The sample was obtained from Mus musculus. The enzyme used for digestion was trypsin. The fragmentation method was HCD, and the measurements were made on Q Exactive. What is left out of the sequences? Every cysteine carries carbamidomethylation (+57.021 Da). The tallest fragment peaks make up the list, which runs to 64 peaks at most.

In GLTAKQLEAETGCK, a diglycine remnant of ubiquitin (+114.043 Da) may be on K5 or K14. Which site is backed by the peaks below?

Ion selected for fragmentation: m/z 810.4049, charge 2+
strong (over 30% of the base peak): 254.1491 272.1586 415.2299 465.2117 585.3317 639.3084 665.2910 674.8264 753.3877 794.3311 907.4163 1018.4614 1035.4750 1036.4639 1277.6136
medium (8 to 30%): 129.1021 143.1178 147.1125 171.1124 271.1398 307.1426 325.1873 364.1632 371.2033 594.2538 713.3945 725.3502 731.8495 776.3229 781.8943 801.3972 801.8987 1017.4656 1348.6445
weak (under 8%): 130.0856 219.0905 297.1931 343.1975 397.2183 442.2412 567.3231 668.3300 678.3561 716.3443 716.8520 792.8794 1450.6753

Looking at y6 at 665.2910, y8 at 907.4163 and y9 at 1035.4750, the match is with K5, not with K14. The modification is on K5: GLTAK[GG]QLEAETGCK.

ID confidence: confident, 99%
Explained peaks: 129.1021 -> y1-18 | 130.0856 -> y1-17 | 143.1178 -> a2 | 147.1125 -> y1 | 171.1124 -> b2 | 254.1491 -> b3-18 | 272.1586 -> b3 | 307.1426 -> y2 | 325.1873 -> b4-18 | 343.1975 -> b4 | 364.1632 -> y3 | 371.2033 -> int K[GG]Q | 397.2183 -> int TAK[GG]-18 | 415.2299 -> int TAK[GG] | 442.2412 -> int AK[GG]Q | 465.2117 -> y4 | 567.3231 -> b5-18 | 585.3317 -> b5 | 594.2538 -> y5 | 639.3084 -> y10(2+) | 665.2910 -> y6 | 674.8264 -> y11(2+) | 713.3945 -> b6 | 716.3443 -> y12-18(2+) | 716.8520 -> y12-18(2+) 13C | 725.3502 -> y12(2+) | 776.3229 -> y7-18 | 781.8943 -> y13(2+) | 794.3311 -> y7 | 801.3972 -> parent-18(2+) | 801.8987 -> parent-17(2+) | 907.4163 -> y8 | 1017.4656 -> y9-18 | 1035.4750 -> y9 | 1277.6136 -> y10 | 1348.6445 -> y11